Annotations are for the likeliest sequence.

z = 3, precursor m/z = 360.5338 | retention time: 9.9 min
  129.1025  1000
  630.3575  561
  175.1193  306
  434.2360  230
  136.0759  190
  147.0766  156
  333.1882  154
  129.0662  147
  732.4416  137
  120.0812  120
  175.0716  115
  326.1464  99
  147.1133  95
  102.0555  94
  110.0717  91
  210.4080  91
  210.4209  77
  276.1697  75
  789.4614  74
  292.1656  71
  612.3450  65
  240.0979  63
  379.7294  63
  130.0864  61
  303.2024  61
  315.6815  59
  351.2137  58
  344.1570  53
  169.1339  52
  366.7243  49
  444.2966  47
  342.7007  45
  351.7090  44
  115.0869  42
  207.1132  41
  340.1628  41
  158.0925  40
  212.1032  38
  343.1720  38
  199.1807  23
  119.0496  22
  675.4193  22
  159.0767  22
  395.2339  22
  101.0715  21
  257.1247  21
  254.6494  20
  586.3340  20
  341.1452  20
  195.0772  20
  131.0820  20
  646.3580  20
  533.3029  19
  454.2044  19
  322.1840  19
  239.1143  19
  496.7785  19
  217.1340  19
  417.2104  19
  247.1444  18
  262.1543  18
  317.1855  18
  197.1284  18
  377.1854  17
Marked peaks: 175.1193 -> y1 | 276.1697 -> y2 | 333.1882 -> y3 | 434.2360 -> y4 | 533.3029 -> y5 | 630.3575 -> y6 | 315.6815 -> y6++ | 379.7294 -> y7++ | 496.7785 -> y9++ | 175.0716 -> b2 | 646.3580 -> b6 | 158.0925 -> y1-NH3 | 417.2104 -> y4-NH3 | 612.3450 -> y6-H2O | 147.0766 -> a2 | 120.0812 -> immonium F
Putative peptide: SSFKPVTGTR 99%
Monoisotopic mass: 1078.5771 Da | Precursor mass error: +2.3 ppm | Backbone bonds with an ion: 9 of 9 | Species: Homo sapiens | Precursor neutral mass: 1078.580 Da | Order not shown by the fragments: none

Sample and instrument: Organism: Homo sapiens. Sample details: strain: U2OS; material: cells; method: Q Exactive HF; fraction: F5. The sample was digested using trypsin. Peptides were fragmented with HCD.